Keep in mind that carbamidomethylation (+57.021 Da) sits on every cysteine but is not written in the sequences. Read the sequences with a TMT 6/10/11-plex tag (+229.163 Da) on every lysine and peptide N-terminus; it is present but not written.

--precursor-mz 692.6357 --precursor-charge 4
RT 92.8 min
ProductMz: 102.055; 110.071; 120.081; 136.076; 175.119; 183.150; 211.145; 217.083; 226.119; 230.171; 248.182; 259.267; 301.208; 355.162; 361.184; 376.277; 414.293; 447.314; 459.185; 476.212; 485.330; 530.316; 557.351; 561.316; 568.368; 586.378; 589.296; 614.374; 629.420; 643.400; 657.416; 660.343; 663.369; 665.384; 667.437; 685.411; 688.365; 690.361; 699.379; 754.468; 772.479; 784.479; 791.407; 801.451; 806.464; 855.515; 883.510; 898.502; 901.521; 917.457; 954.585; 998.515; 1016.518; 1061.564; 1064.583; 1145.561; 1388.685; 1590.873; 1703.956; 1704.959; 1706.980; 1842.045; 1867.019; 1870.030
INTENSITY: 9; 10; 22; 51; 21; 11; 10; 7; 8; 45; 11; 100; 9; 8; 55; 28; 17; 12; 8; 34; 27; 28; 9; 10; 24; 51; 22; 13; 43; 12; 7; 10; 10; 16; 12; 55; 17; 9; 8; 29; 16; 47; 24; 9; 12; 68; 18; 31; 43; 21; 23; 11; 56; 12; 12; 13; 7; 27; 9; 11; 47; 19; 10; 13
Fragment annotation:
- 175.119: y1
- 361.184: y3
- 476.212: y4
- 589.296: y5
- 688.365: y6
- 801.451: y7
- 898.502: y8
- 1061.564: y9
- 1590.873: y12
- 1703.956: y13
- 1867.019: y14
- 301.208: b1
- 414.293: b2
- 485.330: b3
- 586.378: b4
- 772.479: b6
- 901.521: b7
- 1064.583: b8
- 1706.980: b12
- 1870.030: b13
- 459.185: y4-NH3
- 568.368: b4-H2O
- 667.437: b5-H2O
- 754.468: b6-H2O
- 883.510: b7-H2O
- 1842.045: a13
- 183.150: int(PL-CO)
- 211.145: int(PL)
- 217.083: int(SE)
- 530.316: int(GKD)
- 643.400: int(LGKD)
- 102.055: Imm-E
- 136.076: Imm-Y
- 230.171: tag ion
- 1704.959: y13 isotope
Match: ALATVSEYLGKDYPLVIN[Deamidated]GER - 99%
Calculated monoisotopic mass: 2766.5209 Da
Mass error: -2.6 ppm
Share of listed intensity explained: 54%
Bond coverage: 16 of 20
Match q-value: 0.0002
From protein: 1-pyrroline-5-carboxylate dehydrogenase 2 (putC, P94391)
Protein's organism: Bacillus subtilis

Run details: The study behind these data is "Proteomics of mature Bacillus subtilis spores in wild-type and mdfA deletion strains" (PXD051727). The sample was prepared from Bacillus subtilis PY79. Conditions of this sample: strain: PY79; material: mature spores; extract: high pH reversed-phase peptide fraction; fraction: 4. Digestion enzyme: trypsin. Spectra were acquired on Orbitrap Fusion.